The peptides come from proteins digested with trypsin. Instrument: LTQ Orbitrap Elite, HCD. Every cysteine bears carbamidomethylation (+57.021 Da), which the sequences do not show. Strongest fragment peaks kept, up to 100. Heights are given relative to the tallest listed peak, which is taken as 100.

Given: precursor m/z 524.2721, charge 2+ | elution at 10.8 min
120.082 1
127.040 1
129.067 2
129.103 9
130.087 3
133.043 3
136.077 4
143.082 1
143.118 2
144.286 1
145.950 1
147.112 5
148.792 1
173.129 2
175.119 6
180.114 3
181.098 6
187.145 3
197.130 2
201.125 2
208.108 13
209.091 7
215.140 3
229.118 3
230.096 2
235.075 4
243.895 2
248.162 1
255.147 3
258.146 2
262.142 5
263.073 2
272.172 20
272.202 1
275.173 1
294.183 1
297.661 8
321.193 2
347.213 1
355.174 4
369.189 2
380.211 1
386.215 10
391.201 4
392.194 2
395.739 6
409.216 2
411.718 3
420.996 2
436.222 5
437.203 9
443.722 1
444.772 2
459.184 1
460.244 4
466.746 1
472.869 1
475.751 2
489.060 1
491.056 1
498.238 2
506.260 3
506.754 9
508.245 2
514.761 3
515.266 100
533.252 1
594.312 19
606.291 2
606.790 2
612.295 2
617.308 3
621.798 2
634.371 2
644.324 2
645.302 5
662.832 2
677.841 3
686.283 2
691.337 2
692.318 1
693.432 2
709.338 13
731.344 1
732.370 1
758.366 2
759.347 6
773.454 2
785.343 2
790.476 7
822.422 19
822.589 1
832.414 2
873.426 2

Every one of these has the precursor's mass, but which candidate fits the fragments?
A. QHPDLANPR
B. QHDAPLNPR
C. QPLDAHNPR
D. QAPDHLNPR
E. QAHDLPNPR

C = QPLDAHNPR. Matched b and y ions: 5 for A, 5 for B, 12 for C, 5 for D and 5 for E.

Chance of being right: 0.99
Interpreted peaks: y1 175.119, LD-CO internal 201.125, b2-H2O 208.108, b2-NH3 209.091, LD internal 229.118, y2-NH3 255.147, y4^2+ 262.142, y2 272.172, y5^2+ 297.661, b3-H2O 321.193, y6^2+ 355.174, y3-NH3 369.189, y3 386.215, y7^2+ 411.718, b4-H2O 436.222, b4-NH3 437.203, y8^2+ 460.244, b5-NH3 508.245, precursor-H2O^2+ 515.266, y5 594.312, b6-H2O 644.324, b6-NH3 645.302, y6-H2O 691.337, y6-NH3 692.318, y6 709.338, b7-H2O 758.366, b7-NH3 759.347, y7 822.422, b8 873.426